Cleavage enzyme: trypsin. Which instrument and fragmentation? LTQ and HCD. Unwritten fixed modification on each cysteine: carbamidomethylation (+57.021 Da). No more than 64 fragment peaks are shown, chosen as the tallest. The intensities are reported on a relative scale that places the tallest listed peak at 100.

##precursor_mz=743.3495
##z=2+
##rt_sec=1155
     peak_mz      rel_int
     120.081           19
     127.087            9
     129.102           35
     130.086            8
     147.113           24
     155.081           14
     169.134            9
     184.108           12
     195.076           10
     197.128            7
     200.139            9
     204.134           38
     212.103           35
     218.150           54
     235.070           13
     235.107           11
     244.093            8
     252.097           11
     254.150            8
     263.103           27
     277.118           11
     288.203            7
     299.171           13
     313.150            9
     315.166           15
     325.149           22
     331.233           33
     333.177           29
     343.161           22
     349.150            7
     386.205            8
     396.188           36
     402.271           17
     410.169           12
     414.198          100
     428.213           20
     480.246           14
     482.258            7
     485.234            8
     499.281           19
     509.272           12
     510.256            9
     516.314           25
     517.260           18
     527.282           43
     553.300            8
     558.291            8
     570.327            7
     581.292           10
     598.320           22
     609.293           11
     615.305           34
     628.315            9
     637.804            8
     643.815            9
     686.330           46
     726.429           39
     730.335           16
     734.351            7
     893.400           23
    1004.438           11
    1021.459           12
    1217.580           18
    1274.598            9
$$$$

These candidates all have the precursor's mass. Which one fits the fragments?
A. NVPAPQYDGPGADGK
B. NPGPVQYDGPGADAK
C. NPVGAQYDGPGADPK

Best fit: B

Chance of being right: 0.99
Fragment ions: y1-H2O = 129.102 | y1-NH3 = 130.086 | y1 = 147.113 | a2 = 184.108 | b2-NH3 = 195.076 | y2-H2O = 200.139 | b2 = 212.103 | y2 = 218.150 | GAD internal = 244.093 | b3-NH3 = 252.097 | GPV internal = 254.150 | y3-H2O = 315.166 | y3 = 333.177 | b4-NH3 = 349.150 | y4-H2O = 386.205 | y6 = 558.291 | y12 2+ = 609.293 | y7 = 615.305 | y13 2+ = 637.804 | y14 2+ = 686.330 | y8 = 730.335 | prec-H2O 2+ = 734.351 | y9 = 893.400 | y10-NH3 = 1004.438 | y10 = 1021.459 | y12 = 1217.580 | y13 = 1274.598